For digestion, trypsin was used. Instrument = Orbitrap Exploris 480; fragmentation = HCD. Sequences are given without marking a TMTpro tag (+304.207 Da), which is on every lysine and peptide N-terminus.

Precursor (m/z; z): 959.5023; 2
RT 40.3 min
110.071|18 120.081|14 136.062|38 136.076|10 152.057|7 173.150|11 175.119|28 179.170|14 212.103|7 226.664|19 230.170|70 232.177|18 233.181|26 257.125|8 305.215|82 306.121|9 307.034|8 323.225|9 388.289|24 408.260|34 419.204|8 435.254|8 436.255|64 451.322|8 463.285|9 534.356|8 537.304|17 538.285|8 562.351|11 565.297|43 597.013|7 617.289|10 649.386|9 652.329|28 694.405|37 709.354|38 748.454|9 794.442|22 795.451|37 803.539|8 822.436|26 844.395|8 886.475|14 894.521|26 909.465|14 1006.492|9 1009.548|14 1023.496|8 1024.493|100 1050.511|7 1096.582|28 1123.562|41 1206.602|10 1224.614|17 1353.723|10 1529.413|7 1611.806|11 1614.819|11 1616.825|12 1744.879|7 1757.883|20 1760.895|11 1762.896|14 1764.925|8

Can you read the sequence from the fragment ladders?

The neutral mass of the precursor (m/z 959.5023, 2+) is 1916.990 Da.

y series, reading in from the C-terminus, initial value water plus a proton (19.018):
y 694.405: +675.387 = residues not identified by this step
y 795.451: +101.046 = T
y 894.521: +99.070 = V
y 1009.548: +115.027 = D
y 1096.582: +87.034 = S
y 1353.723: +257.141 = a mass that would fit R + T
Last y ion to MH+: 564.27 = a mass that would fit E + M, after taking off the terminal +304.21

Take a proton (1.007) as the start and read the b series from the N-terminus:
b1 436.255: +435.248 = M with the terminal +304.21
b2 565.297: +129.042 = E
b3 652.329: +87.032 = S
b4 709.354: +57.025 = G
b5 822.436: +113.082 = L/I
b6 909.465: +87.029 = S
b7 1024.493: +115.028 = D
b8 1123.562: +99.069 = V
b9 1224.614: +101.052 = T
Spacing between the final b ion and MH+ minus water: 675.37 = residues not identified by this step

So far the sequence reads MESGLSDVT<675.387>, with masses in place of the unread parts. Mass does not tell L from I, so L stands for either.

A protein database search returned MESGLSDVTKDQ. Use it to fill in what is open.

K[+304.2071]DQ accounts for the 675.387 gap (calc. 675.388).
Its calculated mass is 1917.001 Da, and the precursor gives 1916.990.

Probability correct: 99%
Marked peaks: 305.215: intact tag; 408.260: a1; 436.255: b1; 534.356: int. TK; 537.304: a2; 565.297: b2; 649.386: int. TKD; 652.329: b3; 694.405: y3; 709.354: b4; 748.454: int. DVTK; 794.442: a5; 795.451: y4; 822.436: b5; 886.475: b11(2+); 894.521: y5; 909.465: b6; 1006.492: b7-H2O; 1009.548: y6; 1024.493: b7; 1096.582: y7; 1123.562: b8; 1206.602: b9-H2O; 1224.614: b9; 1353.723: y10